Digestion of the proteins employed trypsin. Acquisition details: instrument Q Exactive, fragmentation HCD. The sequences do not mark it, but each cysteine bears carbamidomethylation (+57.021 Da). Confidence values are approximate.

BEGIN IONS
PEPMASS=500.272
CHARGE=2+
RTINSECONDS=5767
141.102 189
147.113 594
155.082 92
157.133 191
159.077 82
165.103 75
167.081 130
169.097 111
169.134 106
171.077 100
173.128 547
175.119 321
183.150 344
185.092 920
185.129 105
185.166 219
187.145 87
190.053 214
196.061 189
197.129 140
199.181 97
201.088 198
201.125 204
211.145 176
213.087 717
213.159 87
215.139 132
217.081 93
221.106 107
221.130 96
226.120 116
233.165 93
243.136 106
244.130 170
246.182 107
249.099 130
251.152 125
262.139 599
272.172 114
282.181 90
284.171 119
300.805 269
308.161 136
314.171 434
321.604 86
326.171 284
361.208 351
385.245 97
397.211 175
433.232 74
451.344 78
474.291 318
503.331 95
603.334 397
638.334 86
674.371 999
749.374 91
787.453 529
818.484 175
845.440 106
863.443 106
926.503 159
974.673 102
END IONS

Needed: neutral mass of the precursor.
998.529 Da, i.e. (m/z − 1.00728) × 2.

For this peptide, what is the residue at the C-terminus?
Lysine (K).

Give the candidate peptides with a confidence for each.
{"DPLAELVDK": "99%"}

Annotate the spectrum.
y6 (674.37), a2 (185.09), b2 (213.09), y2 (262.14), y1 (147.11), y7 (787.45), internal LAE (314.17), y5 (603.33), y3 (361.21), internal PL-CO (183.15), y4 (474.29), b3 (326.17), internal LV-CO (185.17), internal AE (201.09), internal LA-CO (157.13), internal PL (211.15), b4 (397.21), y2-H2O (244.13), b3-H2O (308.16), internal EL-CO (215.14), internal EL (243.14), internal LA (185.13), internal PLA (282.18), internal LV (213.16)

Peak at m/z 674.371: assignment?
m/z 674.371 = y6; the last 6 residues (AELVDK), charge 1+.